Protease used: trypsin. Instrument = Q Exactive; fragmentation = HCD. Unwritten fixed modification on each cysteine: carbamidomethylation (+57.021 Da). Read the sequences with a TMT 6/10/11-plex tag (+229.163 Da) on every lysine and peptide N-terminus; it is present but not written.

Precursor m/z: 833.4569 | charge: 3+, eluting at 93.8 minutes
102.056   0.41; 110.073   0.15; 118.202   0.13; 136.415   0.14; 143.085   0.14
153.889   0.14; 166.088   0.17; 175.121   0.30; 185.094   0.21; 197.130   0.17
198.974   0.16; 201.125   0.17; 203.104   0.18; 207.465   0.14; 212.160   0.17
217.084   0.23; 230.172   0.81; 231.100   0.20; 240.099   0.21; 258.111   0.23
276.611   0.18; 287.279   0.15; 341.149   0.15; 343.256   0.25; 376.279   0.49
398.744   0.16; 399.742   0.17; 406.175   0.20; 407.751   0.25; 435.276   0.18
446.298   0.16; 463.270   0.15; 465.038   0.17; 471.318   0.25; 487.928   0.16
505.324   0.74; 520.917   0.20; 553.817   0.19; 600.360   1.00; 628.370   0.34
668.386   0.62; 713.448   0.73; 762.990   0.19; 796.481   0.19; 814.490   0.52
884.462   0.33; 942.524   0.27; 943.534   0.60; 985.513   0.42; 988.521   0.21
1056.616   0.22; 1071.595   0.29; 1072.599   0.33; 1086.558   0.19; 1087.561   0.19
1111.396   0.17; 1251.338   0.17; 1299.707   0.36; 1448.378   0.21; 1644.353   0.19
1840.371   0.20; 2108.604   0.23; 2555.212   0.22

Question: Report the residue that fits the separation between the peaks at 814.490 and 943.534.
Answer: Between the peaks lies a gap of 129.044, matching glutamate (E), for which the residue mass is 129.043.

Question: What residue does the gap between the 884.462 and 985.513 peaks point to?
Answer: The two peaks differ by 101.051; this matches threonine (T), residue mass 101.048.

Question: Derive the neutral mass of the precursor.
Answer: It is 2497.349 Da, since (m/z − 1.00728) × 3 gives that value.

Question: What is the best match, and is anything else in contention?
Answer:
* IQEITEQLDITTSEYEK, probability 0.99

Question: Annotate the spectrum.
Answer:
102.056,imm. E
185.094,internal TT-H2O
203.104,internal TT
217.084,internal SE
230.172,tag ion
231.100,internal TE
240.099,internal QE-H2O
258.111,internal QE
343.256,b1
376.279,y1
471.318,b2
505.324,y2
600.360,b3
668.386,y3
713.448,b4
796.481,b5-H2O
814.490,b5
884.462,y5
943.534,b6
985.513,y6
1071.595,b7
1072.599,b7 13C
1086.558,y7
1087.561,y7 13C
1299.707,b9